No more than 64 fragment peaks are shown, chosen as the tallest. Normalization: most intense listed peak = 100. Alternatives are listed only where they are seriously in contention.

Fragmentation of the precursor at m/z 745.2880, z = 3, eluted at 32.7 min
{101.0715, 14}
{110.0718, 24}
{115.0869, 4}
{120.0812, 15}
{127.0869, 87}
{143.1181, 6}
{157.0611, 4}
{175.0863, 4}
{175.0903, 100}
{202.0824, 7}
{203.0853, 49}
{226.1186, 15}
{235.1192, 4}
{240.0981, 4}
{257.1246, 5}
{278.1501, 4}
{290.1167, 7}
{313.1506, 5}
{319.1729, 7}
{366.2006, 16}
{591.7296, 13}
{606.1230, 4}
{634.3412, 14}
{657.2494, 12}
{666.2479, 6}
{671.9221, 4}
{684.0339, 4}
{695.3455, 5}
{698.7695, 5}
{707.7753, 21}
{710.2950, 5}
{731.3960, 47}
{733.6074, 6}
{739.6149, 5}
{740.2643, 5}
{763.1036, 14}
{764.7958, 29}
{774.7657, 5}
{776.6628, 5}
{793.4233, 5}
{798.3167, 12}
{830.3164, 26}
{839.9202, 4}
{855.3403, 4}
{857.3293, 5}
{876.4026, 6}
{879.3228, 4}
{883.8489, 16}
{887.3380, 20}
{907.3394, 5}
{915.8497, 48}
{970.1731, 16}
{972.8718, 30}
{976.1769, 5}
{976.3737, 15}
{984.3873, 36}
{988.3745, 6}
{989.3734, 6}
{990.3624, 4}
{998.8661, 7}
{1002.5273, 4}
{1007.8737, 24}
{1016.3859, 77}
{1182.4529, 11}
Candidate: AMSNGNMNTMGHMM(+15.99)EMMGSR (90%)
Modified residues: oxidation on M14; Monoisotopic mass: 2232.8335 Da; Precursor error: +3.9 ppm; Matched intensity: 62%; Residues the ladder does not order: A1-M2, G11-H12, E15-M17, G18-R20
Peak assignments:
ion	m/z
y(3)	319.17
y(6)	710.30
y(7)	857.33
y(8)	988.37
y(10)	1182.45
y(10)^2+	591.73
y(11)^2+	657.25
y(12)^2+	707.78
y(13)^2+	764.80
y(14)^2+	830.32
y(15)^2+	887.34
y(16)^2+	915.85
y(17)^2+	972.87
y(18)^2+	1016.39
b(2)	203.09
b(3)	290.12
y(12)-H2O^2+	698.77
y(14)-CH4SO^2+	798.32
y(15)-CH4SO^2+	855.34
y(16)-CH4SO^2+	883.85
y(16)-NH3^2+	907.34
y(18)-CH4SO^2+	984.39
y(18)-NH3^2+	1007.87
a(2)	175.09
precursor-NH3^3+	739.61
internal-SN	202.08
H immonium	110.07
y(8) M+1	989.37

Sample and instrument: Material from Homo sapiens was analysed. Recorded for this sample: strain: U2OS; material: cells; extract: SUMO-modified peptides enriched; method: Q Exactive HF, fractionated; fraction: fraction 6. Tandem mass spectra were obtained by HCD.